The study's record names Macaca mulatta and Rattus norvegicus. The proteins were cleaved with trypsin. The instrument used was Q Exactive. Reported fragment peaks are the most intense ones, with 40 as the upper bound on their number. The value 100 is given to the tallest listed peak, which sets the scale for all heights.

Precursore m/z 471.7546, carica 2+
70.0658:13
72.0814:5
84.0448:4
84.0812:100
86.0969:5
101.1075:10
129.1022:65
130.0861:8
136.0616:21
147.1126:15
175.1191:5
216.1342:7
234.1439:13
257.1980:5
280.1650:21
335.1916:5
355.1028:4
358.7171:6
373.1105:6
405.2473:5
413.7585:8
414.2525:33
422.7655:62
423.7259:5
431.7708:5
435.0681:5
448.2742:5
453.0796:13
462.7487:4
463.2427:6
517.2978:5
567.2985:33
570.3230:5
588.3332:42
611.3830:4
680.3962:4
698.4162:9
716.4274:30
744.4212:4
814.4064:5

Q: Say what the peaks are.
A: 147.1126 is y1+; 234.1439 is y2+; 335.1916 is y3+; 448.2742 is y4+; 814.4064 is y7+; 257.1980 is b2+; 129.1022 is y1-H2O+; 130.0861 is y1-NH3+; 216.1342 is y2-H2O+; 517.2978 is y5-H3PO4+; 588.3332 is y6-H3PO4+; 716.4274 is y7-H3PO4+; 358.7171 is y7-H3PO4++; 611.3830 is b6-H3PO4+; 698.4162 is b7-H3PO4+; 101.1075 is a1+; 422.7655 is p-H3PO4++; 462.7487 is p-H2O++; 463.2427 is p-NH3++; 84.0812 is K-NH3 immonium; 86.0969 is L/I immonium

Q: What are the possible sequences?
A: KKAS(ph)LTSK
P(correct): 0.99

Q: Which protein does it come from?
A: Ubiquitin associated protein 2 like (UBAP2L, A0A5F8AAG3, Macaca mulatta), residues 490 to 497 (other genes whose proteins hold it: 1).

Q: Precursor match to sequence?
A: The error is -0.1 ppm, given a calculated m/z of 471.7546.

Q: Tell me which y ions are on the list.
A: y1, y2, y3, y4 and y7.